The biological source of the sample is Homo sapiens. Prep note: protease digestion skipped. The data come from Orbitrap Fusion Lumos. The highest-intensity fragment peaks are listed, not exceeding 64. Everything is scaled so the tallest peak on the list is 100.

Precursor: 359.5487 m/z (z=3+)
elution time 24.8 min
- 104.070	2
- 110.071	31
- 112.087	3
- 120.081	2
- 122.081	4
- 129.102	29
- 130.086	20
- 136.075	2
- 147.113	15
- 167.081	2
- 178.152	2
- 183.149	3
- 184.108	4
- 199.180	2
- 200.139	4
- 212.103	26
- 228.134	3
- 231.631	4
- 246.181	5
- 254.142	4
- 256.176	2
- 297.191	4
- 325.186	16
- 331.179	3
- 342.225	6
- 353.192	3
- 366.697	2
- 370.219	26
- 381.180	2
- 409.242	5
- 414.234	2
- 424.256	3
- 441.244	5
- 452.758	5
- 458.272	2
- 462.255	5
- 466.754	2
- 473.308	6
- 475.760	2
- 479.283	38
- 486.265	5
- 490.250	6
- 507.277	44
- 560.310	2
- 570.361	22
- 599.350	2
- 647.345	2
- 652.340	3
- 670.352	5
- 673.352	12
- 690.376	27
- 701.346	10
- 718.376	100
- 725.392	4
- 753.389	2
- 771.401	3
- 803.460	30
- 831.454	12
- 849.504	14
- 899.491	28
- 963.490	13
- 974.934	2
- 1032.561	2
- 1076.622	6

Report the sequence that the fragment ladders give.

The 3+ precursor at m/z 359.5487 corresponds to a neutral mass of 1075.624 Da.

The y ladder begins at 19.018 (water plus a proton) and is read from the C-terminus:
y1 147.113: +128.095 = K
y2 246.181: +99.068 = V
y4 473.308: +227.127 = possibly A + R, or L/I + N, or Q + V
y5 570.361: +97.053 = P
Going from the last y ion to the whole peptide (MH+): 506.27 = a gap (residues unknown)

b ions: N-terminus first, starting mass one proton (1.007):
b2 256.176: +255.169 = possibly R + V
b3 370.219: +114.043 = N
b4 507.277: +137.058 = H
b6 718.376: +211.099 = possibly N + P
b7 831.454: +113.078 = L/I
What is left from the last b ion to MH+ less water: 227.17 = possibly K + V

b 718.376 plus y 473.308 differs from the neutral mass plus two protons by 114.05 = N

That gives (255.169 Da)NHPNLVK; these steps do not settle the rest. L stands for leucine or isoleucine, which have the same mass.

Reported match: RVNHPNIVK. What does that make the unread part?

255.169 = RV (calculated 255.170)
The whole peptide comes to 1075.625 Da, against 1075.624 measured.

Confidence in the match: secure, 99%
Marked peaks:
- y1, 147.113
- y2, 246.181
- y4, 473.308
- y5, 570.361
- b2, 256.176
- b3, 370.219
- b4, 507.277
- b4++, 254.142
- b6, 718.376
- b7, 831.454
- y1-H2O, 129.102
- y1-NH3, 130.086
- b2-NH3++, 120.081
- b3-NH3, 353.192
- b4-NH3, 490.250
- b6-NH3, 701.346
- a3, 342.225
- a4, 479.283
- a6, 690.376
- a7, 803.460
- internal PN-CO, 184.108
- internal NI-CO, 200.139
- internal PN, 212.103
- internal NI, 228.134
- internal PNI, 325.186
- internal PNIV, 424.256
- immonium H, 110.071
- immonium R-NH3, 112.087